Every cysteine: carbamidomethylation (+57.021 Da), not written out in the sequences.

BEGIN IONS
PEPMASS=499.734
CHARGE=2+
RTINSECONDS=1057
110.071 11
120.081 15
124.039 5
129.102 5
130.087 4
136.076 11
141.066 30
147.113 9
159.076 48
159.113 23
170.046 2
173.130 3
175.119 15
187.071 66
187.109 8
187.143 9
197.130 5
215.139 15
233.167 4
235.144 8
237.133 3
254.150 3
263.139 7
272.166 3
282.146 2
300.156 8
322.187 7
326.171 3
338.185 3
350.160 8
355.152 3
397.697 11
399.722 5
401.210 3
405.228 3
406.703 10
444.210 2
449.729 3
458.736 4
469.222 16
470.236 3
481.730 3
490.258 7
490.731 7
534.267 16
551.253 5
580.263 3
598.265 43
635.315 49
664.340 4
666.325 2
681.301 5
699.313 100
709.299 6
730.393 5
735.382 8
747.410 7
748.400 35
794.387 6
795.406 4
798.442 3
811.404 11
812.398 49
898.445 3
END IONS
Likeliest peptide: GELTEM(ox)FR
Estimated confidence: almost certain, 99%
Other candidates: none in contention
Bonds covered: 6 of 7; Order taken from the database: G1-E2
Fragment assignments: 120.08 [F immonium]; 159.08 [a_2]; 175.12 [y_1]; 187.07 [b_2]; 187.14 [internal LT-CO]; 197.13 [internal LT-H2O]; 215.14 [internal LT]; 282.15 [b_3-H2O]; 300.16 [b_3]; 322.19 [y_2]; 350.16 [y_5^2+]; 397.70 [y_6-H2O^2+]; 405.23 [y_3-CH4SO]; 406.70 [y_6^2+]; 469.22 [y_3]; 490.73 [precursor-H2O^2+]; 534.27 [y_4-CH4SO]; 598.27 [y_4]; 635.32 [y_5-CH4SO]; 681.30 [y_5-H2O]; 699.31 [y_5]; 748.40 [y_6-CH4SO]; 794.39 [y_6-H2O]; 812.40 [y_6]

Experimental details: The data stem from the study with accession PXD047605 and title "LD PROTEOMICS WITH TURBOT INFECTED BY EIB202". The analysed material came from Scophthalmus maximus. The sample: material: liver lipid droplets; time: 48 hours post-injection; treatment: PBS injection (control). The peptides come from proteins digested with trypsin. Spectra were recorded on Q Exactive HF using HCD fragmentation.